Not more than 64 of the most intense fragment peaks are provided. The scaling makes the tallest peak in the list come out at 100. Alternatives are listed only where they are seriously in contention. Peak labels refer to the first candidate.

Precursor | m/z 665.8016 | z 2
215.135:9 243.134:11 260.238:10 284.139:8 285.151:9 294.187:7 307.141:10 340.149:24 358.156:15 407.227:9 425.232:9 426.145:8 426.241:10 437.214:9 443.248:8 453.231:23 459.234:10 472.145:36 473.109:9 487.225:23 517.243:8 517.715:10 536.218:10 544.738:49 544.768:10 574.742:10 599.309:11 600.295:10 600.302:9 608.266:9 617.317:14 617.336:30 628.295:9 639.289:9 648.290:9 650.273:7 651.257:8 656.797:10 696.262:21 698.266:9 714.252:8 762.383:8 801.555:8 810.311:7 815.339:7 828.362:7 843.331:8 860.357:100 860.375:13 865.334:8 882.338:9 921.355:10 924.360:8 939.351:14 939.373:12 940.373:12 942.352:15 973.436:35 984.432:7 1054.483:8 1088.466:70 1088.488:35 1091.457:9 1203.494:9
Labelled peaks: y5 (617.317); y6 (860.357); y7 (973.436); y7 2+ (487.225); y8 (1088.466); y8 2+ (544.738); b2 (243.134); b3 (358.156); y5-H2O (599.309); y5-NH3 (600.295); y6-NH3 (843.331); y8-NH3 2+ (536.218); b3-H2O (340.149); b4-H2O (453.231); b5-H2O (696.262); parent-H2O 2+ (656.797); DLY(+79.97) internal (472.145); Y(+79.97)DN internal (473.109)
ID: ELDLY(+79.97)DNQIK [high, 90%]
Mods: phosphorylation on Y5
Calculated mass: 1329.5854 Da
Share of listed intensity explained: 50%
Bonds covered: 4 of 9
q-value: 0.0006
Protein match: Protein phosphatase 1 regulatory subunit 7 (PPP1R7, Q15435)
Taxon: Homo sapiens
Order taken from the database: E1-L2, D6-K10

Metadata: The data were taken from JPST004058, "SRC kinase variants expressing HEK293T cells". Sample origin: Homo sapiens. Sample details: strain: HEK293T; material: cell lysate; extract: TiO2 phosphopeptide enrichment. Digestion of the proteins employed trypsin.